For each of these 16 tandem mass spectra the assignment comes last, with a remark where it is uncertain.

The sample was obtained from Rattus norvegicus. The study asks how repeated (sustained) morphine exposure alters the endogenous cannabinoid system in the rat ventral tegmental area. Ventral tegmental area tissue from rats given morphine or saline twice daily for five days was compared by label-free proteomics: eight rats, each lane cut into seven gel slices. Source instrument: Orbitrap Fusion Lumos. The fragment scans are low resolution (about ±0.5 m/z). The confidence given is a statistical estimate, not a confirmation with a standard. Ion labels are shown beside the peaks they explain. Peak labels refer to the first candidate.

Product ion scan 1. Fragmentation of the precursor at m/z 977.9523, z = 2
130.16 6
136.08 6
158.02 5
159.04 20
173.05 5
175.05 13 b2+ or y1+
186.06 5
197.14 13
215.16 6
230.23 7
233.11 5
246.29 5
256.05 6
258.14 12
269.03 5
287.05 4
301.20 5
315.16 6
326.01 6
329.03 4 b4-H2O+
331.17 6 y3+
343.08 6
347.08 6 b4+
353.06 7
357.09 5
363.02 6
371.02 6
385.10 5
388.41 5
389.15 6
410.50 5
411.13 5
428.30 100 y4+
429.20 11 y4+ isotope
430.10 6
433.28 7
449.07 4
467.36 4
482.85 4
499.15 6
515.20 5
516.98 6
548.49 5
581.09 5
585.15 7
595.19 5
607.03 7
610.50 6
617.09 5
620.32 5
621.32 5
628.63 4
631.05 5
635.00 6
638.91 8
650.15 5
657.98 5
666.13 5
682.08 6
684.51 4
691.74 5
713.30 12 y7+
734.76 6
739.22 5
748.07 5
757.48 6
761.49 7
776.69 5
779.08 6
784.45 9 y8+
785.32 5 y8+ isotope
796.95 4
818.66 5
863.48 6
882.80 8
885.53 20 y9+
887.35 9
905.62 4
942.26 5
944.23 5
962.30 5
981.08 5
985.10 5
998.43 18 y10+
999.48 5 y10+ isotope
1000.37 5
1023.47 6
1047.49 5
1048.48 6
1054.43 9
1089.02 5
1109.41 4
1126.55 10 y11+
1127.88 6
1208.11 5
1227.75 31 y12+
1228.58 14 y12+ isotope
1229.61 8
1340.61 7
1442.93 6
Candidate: ACGDS[+79.9663]TLTQITAGLDPVGR (confidence 0.60); ACGDST[+79.9663]LTQITAGLDPVGR (confidence 0.35)
Too few site-determining ions to place the modification firmly.
Organism: Rattus norvegicus
Measured neutral mass: 1953.890 Da

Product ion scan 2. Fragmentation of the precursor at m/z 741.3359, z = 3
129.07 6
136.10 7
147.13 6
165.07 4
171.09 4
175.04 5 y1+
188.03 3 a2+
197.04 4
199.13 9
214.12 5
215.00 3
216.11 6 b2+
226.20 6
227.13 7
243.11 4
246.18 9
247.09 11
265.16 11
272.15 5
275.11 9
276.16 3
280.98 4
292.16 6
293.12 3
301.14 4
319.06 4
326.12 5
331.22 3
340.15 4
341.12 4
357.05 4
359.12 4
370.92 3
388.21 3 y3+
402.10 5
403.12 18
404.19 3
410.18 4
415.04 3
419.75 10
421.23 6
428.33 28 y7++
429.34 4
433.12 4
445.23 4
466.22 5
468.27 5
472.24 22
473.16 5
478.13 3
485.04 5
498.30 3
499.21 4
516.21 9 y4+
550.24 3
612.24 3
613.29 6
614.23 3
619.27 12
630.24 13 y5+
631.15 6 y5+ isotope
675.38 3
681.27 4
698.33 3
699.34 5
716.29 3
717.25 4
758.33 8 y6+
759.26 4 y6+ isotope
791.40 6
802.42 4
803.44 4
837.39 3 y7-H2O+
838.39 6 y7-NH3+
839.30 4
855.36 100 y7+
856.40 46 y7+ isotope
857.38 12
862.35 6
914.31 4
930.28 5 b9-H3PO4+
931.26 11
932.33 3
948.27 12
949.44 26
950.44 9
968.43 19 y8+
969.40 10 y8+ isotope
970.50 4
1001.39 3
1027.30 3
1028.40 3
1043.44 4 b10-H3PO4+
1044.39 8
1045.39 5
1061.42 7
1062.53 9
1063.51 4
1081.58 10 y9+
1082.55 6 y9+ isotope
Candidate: NTNDANS[+79.9663]CQIIIPQNQVNR (confidence 0.95)
Modified residues: phosphorylation on S7
Elemental formula: C86H145N30O35PS
Bonds covered: 9 of 18
Measured neutral mass: 2220.986 Da

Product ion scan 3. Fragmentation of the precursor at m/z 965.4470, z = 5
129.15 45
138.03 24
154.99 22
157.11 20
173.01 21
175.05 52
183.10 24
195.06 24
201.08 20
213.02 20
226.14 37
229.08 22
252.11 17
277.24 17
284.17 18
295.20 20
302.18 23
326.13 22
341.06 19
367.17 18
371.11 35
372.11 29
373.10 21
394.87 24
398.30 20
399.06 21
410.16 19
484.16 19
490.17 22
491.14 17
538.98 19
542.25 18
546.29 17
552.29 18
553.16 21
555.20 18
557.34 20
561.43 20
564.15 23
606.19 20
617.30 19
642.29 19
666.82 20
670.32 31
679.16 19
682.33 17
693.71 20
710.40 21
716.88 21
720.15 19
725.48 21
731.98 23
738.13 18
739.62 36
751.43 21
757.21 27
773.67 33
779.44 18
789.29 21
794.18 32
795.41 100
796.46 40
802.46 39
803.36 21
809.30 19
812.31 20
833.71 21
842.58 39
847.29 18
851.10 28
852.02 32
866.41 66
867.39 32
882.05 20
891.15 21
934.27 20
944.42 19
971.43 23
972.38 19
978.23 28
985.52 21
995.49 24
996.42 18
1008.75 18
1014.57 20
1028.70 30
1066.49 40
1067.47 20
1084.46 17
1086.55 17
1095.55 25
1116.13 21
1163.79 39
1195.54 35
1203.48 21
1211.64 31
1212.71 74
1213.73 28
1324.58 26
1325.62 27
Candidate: none found
Measured neutral mass: 4822.199 Da

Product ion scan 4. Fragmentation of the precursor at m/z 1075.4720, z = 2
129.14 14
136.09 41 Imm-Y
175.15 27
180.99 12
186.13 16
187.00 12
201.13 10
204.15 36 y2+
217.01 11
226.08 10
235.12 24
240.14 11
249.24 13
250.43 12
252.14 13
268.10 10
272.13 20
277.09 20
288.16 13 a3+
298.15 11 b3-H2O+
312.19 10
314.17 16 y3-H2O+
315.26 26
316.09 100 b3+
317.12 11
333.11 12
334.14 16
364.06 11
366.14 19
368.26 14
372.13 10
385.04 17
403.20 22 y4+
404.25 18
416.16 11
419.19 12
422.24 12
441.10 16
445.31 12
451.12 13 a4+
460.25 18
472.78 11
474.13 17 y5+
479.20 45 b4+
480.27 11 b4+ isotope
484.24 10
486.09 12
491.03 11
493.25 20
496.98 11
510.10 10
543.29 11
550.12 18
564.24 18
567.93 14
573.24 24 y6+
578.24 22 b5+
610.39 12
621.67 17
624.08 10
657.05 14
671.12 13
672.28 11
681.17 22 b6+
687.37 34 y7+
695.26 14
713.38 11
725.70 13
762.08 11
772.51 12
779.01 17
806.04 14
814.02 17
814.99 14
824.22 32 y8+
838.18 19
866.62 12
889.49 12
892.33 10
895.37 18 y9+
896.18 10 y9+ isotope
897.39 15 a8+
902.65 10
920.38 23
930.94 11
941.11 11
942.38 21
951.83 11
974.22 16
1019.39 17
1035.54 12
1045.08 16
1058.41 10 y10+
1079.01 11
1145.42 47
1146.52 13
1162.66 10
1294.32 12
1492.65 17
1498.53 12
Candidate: SDIYVCMIS[+79.9663]YAHNVAAQGK (confidence 0.90)
Modified residues: phosphorylation on S9
Elemental formula: C90H141N24O31PS2
Bonds covered: 12 of 18
Organism: Rattus norvegicus
Measured neutral mass: 2148.929 Da

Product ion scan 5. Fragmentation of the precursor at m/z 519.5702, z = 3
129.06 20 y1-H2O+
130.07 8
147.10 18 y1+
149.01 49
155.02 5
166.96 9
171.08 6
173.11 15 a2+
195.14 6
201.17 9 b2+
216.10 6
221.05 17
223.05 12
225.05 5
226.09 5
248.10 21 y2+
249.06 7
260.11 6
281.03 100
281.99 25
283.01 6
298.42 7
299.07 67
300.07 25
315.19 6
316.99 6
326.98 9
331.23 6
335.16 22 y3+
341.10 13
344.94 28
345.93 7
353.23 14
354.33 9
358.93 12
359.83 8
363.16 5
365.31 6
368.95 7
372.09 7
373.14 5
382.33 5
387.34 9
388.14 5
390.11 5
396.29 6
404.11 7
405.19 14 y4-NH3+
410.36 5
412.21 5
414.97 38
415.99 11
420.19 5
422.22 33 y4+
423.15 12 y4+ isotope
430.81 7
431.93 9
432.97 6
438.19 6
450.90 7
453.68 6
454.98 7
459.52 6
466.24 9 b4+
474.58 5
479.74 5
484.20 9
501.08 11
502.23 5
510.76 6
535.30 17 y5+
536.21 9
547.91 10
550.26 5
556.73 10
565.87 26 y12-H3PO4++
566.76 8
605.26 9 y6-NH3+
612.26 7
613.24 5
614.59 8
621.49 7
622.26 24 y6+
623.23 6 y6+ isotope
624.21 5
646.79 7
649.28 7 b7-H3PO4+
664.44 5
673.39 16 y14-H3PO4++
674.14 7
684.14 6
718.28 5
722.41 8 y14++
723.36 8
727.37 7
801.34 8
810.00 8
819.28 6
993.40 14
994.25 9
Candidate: ISQHGGS[+79.9663]STSLSSTK (confidence 0.50); ISQHGGSS[+79.9663]TSLSSTK (confidence 0.40); ISQHGGSST[+79.9663]SLSSTK (confidence 0.10)
Too few site-determining ions to place the modification firmly.
Organism: Rattus norvegicus
Measured neutral mass: 1555.689 Da

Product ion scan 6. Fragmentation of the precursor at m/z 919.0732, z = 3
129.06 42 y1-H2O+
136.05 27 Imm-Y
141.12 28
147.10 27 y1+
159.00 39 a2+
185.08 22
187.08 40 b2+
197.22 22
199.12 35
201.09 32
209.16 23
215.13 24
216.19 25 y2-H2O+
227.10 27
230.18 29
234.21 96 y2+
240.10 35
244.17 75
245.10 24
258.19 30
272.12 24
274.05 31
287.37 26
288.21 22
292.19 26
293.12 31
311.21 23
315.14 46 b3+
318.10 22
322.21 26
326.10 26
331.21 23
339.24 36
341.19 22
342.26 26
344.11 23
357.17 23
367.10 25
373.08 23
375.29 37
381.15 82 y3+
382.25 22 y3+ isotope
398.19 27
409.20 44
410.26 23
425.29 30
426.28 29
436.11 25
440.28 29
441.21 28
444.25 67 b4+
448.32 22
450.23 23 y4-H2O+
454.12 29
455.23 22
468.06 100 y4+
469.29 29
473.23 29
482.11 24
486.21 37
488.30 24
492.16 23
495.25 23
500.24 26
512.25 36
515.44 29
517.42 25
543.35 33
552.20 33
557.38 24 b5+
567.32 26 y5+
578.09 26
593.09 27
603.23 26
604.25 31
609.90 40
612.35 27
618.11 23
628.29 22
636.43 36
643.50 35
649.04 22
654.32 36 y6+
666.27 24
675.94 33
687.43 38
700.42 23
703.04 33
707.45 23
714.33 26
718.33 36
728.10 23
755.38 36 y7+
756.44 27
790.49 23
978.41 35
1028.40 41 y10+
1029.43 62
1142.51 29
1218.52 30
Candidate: ADQELM[+15.9949]TYS[+79.9663]HDNIICGITSVSFSK (confidence 0.45); ADQELM[+15.9949]T[+79.9663]YSHDNIICGITSVSFSK (confidence 0.35); ADQELM[+15.9949]TY[+79.9663]SHDNIICGITSVSFSK (confidence 0.15)
Too few site-determining ions to place the modification firmly.
Organism: Rattus norvegicus
Measured neutral mass: 2754.198 Da

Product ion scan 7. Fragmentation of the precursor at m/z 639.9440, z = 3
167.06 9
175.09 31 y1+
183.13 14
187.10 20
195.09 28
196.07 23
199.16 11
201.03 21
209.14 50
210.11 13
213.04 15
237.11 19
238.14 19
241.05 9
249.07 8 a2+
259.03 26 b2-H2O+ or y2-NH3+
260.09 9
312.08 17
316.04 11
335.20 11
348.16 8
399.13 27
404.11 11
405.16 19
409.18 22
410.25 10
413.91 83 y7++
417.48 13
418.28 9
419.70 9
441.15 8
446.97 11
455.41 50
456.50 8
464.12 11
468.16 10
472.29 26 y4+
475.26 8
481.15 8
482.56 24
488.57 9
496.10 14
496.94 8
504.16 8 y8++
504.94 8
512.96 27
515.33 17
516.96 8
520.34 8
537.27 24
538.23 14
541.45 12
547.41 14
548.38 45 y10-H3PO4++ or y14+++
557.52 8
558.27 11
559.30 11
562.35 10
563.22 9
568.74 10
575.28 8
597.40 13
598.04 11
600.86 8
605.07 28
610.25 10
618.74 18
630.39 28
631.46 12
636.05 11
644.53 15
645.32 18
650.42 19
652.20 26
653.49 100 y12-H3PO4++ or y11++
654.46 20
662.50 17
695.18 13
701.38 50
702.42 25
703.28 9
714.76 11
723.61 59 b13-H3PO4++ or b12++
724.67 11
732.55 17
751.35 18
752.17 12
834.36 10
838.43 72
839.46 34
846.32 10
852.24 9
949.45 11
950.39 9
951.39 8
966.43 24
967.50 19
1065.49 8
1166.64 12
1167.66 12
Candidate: EM[+15.9949]GT[+79.9663]PLADT[+79.9663]PTRPVTR (confidence 0.98)
Modified residues: oxidation on M2, phosphorylation on T4 and phosphorylation on T9
Elemental formula: C73H126N22O32P2S
Bonds covered: 4 of 15
Organism: Rattus norvegicus
Measured neutral mass: 1916.810 Da

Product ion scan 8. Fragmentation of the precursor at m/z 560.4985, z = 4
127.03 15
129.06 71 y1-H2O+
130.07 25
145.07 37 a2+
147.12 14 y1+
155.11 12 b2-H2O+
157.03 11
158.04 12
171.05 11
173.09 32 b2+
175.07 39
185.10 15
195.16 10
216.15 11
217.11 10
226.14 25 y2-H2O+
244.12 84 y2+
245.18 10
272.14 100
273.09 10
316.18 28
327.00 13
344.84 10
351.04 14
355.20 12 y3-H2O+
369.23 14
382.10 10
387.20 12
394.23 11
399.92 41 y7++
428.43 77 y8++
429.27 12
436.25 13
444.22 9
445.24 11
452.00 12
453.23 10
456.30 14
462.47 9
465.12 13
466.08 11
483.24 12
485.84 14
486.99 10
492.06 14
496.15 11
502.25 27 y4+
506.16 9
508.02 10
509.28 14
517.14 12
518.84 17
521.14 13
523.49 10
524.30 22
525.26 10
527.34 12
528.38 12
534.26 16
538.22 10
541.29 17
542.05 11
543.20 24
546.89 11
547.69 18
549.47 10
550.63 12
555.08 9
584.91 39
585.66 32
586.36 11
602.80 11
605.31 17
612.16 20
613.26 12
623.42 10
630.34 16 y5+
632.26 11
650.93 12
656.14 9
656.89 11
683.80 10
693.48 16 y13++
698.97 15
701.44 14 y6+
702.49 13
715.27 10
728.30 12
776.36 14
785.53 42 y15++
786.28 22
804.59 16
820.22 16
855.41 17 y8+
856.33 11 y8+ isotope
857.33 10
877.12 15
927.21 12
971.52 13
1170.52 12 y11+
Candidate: ATTDNS[+79.9663]PSSKAEDGPAKEEPK (confidence 0.90); ATTDNSPS[+79.9663]SKAEDGPAKEEPK (confidence 0.05)
Too few site-determining ions to place the modification firmly.
Modified residues: phosphorylation on S6
Elemental formula: C88H144N25O41P
Bonds covered: 11 of 20
Organism: Rattus norvegicus
Measured neutral mass: 2237.965 Da

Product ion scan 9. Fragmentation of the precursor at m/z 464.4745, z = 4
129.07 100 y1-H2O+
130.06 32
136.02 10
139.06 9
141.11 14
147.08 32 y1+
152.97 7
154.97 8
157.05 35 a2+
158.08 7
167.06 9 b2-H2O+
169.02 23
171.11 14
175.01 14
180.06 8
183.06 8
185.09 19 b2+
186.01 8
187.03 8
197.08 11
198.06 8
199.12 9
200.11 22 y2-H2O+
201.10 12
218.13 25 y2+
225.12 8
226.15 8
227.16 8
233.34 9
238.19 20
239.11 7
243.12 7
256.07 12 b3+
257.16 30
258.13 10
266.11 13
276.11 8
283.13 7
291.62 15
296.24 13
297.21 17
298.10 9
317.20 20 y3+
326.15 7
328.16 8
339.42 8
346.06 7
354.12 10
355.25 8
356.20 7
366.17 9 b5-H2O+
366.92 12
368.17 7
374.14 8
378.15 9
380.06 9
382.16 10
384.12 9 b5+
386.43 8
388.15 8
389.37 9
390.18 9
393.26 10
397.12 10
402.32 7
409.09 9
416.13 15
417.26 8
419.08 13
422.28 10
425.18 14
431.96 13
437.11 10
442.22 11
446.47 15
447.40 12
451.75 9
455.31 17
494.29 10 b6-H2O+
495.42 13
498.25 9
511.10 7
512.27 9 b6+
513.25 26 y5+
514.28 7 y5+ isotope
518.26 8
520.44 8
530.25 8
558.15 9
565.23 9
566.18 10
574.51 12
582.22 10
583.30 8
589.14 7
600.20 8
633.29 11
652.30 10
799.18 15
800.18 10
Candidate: SPAGAKS[+79.9663]PAEAKS[+79.9663]PVVAK (confidence 0.95)
Modified residues: phosphorylation on S7 and phosphorylation on S13
Elemental formula: C74H129N21O30P2
Bonds covered: 8 of 17
Organism: Rattus norvegicus
Measured neutral mass: 1853.869 Da

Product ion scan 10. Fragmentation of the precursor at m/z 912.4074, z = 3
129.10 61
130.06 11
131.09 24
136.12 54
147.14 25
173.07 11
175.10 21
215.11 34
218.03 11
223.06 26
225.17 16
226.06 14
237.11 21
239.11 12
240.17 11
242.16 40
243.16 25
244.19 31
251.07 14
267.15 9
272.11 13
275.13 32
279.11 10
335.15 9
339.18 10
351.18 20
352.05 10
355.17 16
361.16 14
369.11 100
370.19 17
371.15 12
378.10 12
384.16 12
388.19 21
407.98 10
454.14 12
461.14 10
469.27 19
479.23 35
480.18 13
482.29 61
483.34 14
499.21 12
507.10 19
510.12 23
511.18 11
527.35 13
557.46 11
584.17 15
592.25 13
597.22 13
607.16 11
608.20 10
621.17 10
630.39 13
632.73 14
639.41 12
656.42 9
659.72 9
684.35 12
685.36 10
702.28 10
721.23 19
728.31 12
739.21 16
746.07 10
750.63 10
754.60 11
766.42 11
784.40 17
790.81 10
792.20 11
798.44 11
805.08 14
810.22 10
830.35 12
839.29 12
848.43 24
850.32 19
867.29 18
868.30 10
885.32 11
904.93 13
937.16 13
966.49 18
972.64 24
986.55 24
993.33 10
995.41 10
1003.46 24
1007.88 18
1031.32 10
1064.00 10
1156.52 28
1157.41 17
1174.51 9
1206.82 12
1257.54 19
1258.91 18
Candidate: unidentified
Measured neutral mass: 2734.200 Da

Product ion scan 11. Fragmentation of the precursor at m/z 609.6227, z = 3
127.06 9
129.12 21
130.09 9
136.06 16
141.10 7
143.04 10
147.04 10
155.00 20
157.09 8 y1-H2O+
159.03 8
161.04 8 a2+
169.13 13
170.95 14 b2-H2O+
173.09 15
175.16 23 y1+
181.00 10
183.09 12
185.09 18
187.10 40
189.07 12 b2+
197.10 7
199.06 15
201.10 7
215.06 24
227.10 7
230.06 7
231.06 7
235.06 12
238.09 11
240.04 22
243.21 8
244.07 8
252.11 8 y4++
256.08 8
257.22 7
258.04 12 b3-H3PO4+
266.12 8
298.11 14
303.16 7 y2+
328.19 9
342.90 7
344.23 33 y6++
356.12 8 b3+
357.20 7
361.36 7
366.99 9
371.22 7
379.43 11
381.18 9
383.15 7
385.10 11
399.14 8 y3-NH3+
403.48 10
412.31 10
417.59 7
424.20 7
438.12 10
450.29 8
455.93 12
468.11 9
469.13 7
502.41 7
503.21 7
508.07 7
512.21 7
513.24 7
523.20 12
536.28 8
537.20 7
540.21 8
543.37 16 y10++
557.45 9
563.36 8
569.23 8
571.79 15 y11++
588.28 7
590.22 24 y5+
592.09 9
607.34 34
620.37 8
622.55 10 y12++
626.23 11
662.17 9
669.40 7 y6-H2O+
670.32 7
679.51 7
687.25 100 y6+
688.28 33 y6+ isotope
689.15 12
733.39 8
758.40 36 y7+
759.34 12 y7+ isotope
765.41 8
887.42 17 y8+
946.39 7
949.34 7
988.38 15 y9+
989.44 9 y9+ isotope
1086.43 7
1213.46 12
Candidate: STS[+79.9663]IDTGPTEAPSSLKR (confidence 0.70); ST[+79.9663]SIDTGPTEAPSSLKR (confidence 0.15); S[+79.9663]TSIDTGPTEAPSSLKR (confidence 0.10)
Too few site-determining ions to place the modification firmly.
Organism: Rattus norvegicus
Measured neutral mass: 1825.846 Da

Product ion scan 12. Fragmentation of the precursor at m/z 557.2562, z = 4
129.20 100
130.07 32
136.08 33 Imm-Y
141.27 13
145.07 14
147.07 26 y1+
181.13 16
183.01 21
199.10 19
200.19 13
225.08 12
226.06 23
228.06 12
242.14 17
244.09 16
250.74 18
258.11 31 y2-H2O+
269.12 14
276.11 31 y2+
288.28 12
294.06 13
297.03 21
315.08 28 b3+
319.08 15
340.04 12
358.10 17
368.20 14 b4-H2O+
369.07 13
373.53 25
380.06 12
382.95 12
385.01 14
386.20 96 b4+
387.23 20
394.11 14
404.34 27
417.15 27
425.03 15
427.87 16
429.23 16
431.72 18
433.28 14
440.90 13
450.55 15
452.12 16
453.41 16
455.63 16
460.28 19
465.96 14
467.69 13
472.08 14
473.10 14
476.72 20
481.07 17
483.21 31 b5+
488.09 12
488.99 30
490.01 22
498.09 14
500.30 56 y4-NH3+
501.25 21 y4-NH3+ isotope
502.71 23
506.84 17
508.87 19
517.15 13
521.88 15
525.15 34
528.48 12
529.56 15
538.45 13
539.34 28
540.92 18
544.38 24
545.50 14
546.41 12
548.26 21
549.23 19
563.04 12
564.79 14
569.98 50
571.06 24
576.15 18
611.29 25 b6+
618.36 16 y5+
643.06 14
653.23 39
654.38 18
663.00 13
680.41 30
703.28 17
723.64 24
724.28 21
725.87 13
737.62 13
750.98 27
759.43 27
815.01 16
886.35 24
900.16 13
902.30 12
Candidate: KADAPQASGYHS[+79.9663]EGETLKEK (confidence 0.80); KADAPQAS[+79.9663]GYHSEGETLKEK (confidence 0.10)
Too few site-determining ions to place the modification firmly.
Organism: Rattus norvegicus
Measured neutral mass: 2224.996 Da

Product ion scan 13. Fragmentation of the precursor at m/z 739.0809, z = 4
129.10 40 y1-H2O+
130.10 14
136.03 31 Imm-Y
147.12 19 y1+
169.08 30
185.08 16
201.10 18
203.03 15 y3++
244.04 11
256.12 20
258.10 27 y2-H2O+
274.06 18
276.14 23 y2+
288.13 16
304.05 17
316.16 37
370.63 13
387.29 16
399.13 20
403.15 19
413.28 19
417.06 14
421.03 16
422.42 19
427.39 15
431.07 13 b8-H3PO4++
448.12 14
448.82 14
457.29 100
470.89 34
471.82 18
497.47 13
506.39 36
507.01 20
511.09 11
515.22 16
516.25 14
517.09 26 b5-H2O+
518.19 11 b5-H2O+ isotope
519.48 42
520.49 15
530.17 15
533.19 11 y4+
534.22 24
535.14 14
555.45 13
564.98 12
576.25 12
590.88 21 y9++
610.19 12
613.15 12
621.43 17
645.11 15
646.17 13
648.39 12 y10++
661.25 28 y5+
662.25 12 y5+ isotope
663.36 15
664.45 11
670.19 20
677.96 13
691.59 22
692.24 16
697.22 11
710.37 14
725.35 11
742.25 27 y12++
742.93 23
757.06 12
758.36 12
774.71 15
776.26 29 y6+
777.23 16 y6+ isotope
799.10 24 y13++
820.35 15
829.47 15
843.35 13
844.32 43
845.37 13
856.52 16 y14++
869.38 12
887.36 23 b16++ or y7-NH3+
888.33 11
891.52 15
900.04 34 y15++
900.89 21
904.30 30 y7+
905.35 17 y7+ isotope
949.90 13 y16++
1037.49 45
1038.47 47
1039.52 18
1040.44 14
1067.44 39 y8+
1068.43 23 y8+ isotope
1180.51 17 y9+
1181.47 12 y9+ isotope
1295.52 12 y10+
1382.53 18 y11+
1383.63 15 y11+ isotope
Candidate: QGFSDKES[+79.9663]PVSDLTSDLYQDKQEEK (confidence 0.98)
Modified residues: phosphorylation on S8
Elemental formula: C122H190N31O52P
Bonds covered: 16 of 24
Organism: Rattus norvegicus
Measured neutral mass: 2952.294 Da

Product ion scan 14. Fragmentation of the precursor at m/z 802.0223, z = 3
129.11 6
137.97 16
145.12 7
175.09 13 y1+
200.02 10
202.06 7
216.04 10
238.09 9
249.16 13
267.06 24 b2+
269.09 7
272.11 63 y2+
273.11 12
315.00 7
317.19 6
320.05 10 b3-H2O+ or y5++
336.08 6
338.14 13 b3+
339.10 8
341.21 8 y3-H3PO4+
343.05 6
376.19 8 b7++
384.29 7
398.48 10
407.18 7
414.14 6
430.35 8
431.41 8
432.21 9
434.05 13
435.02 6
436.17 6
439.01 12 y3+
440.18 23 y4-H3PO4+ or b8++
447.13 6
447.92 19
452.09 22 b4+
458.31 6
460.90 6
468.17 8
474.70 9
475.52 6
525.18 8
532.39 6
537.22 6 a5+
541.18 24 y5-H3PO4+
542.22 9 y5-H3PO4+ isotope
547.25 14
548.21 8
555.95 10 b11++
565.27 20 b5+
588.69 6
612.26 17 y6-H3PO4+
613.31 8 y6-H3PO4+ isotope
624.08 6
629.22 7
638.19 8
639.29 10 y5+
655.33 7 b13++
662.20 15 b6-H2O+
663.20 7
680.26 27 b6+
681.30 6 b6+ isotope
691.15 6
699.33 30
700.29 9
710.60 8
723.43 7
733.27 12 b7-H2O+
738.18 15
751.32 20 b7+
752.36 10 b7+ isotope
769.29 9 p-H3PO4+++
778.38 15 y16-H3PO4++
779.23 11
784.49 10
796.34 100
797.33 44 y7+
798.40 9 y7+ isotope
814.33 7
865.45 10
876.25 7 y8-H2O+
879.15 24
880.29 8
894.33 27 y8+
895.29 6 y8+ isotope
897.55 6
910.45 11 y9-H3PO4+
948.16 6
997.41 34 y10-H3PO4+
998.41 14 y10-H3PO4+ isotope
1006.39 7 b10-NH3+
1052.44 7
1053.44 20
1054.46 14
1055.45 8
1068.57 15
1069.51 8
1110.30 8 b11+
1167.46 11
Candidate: EHANIDAQSGSQASNPSATVS[+79.9663]PR (confidence 0.95)
Modified residues: phosphorylation on S21
Elemental formula: C93H151N32O41P
Bonds covered: 14 of 22
Organism: Rattus norvegicus
Measured neutral mass: 2403.045 Da

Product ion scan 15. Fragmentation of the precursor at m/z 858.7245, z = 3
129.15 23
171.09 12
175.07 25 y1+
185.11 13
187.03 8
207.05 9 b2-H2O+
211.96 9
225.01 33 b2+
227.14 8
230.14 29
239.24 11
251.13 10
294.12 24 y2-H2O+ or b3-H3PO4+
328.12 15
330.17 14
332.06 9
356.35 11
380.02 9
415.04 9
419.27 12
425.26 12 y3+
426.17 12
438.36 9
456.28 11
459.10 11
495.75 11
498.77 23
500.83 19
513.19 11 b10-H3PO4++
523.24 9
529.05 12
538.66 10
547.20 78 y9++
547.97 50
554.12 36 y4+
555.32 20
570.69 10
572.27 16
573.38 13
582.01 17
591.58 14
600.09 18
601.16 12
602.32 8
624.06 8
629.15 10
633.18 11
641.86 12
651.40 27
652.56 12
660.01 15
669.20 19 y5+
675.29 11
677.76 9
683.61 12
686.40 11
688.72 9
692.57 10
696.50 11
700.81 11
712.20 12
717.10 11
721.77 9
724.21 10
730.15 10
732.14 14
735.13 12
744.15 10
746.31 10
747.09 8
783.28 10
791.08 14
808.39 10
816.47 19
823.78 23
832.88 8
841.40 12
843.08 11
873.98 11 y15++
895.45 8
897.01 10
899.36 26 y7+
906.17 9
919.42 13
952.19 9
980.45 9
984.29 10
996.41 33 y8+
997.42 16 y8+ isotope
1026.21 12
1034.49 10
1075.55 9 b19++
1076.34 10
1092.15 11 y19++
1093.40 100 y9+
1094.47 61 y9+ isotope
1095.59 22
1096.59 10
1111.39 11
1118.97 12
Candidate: SHS[+79.9663]PTHTPTPETKPPTEDELHR (confidence 0.85); S[+79.9663]HSPTHTPTPETKPPTEDELHR (confidence 0.05)
Too few site-determining ions to place the modification firmly.
Modified residues: phosphorylation on S3
Elemental formula: C106H165N32O41P
Bonds covered: 10 of 21
Organism: Rattus norvegicus
Measured neutral mass: 2573.152 Da

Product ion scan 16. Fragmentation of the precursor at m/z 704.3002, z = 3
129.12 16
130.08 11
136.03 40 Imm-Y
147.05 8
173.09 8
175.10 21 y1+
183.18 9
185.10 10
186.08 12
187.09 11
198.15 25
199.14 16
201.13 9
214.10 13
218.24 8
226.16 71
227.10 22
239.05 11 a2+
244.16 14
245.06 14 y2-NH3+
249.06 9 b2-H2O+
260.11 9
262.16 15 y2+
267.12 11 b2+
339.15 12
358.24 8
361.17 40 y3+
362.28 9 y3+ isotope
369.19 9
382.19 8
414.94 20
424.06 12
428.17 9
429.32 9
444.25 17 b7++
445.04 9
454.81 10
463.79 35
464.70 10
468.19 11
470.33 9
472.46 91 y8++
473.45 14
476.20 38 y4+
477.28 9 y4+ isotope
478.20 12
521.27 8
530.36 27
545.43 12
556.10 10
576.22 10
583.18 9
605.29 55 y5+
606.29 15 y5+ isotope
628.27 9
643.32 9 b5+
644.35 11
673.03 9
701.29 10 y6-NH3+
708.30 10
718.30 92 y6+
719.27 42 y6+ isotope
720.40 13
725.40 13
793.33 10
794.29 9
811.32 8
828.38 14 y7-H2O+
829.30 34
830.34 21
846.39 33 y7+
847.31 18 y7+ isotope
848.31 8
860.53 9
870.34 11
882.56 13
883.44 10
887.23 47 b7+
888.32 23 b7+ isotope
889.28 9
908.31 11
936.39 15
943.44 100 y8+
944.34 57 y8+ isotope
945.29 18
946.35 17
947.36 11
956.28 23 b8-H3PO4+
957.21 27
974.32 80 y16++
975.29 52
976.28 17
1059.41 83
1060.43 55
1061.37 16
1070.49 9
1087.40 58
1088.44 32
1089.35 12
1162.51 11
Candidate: YCGYREDS[+79.9663]IPQLEDVSR as its M+1 isotope (confidence 0.90); YCGYREDS[+79.9663]IPQ[+0.9840]LEDVSR (confidence 0.10)
The 1 Da shift has two readings: isotope or deamidation.
Modified residues: phosphorylation on S8
Elemental formula: C86H133N24O34PS
Bonds covered: 12 of 16
Organism: Rattus norvegicus
Measured neutral mass: 2109.879 Da (M+1 peak)